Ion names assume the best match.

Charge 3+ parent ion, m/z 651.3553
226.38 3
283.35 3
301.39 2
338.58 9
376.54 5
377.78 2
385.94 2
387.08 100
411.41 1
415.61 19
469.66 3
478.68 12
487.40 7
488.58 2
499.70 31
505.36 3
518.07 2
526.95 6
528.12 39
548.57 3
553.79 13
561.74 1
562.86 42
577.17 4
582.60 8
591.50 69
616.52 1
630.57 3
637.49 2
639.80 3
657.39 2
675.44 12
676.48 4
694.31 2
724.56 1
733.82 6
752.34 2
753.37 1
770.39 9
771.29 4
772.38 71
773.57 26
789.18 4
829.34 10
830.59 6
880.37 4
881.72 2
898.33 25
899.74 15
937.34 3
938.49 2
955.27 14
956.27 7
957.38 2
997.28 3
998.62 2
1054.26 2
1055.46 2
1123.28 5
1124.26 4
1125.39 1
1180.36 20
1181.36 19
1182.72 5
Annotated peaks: y2 = 505.36 | y4 = 675.44 | y4++ = 338.58 | y5 = 772.38 | y5++ = 387.08 | y6 = 829.34 | y6++ = 415.61 | y8 = 997.28 | y8++ = 499.70 | y9++ = 528.12 | y10 = 1182.72 | b6 = 770.39 | b7 = 898.33 | b8 = 955.27 | b8++ = 478.68 | b9++ = 526.95 | b11 = 1180.36 | b6-H2O = 752.34 | b7-H2O = 880.37 | b8-H2O = 937.34 | b10-H2O++ or b10-NH3++ = 553.79 | y4 13C = 676.48 | b6-H2O 13C = 753.37 | b6 13C = 771.29 | y5 13C = 773.57 | b8-H2O 13C = 938.49 | b8 13C = 956.27
Peptide candidates:
* [+229.1629]-AGEP[+15.9949]GLQGPAGPP[+15.9949]GEK[+229.1629]: 70%
* other: 30%
Neutral mass: 1951.044 Da

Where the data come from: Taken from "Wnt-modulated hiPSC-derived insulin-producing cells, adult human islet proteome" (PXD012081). The specimen is from Homo sapiens. Sample conditions: run type: fraction series; material: hiPSC-derived pancreatic endocrine cells and adult pancreatic islets (mixed in TMT pool); extract: basic pH reversed-phase peptide fraction. The digesting enzyme was trypsin. Acquisition details: instrument Orbitrap Fusion, fragmentation CID. Low-resolution MS/MS; allow 0.5 m/z on fragment masses.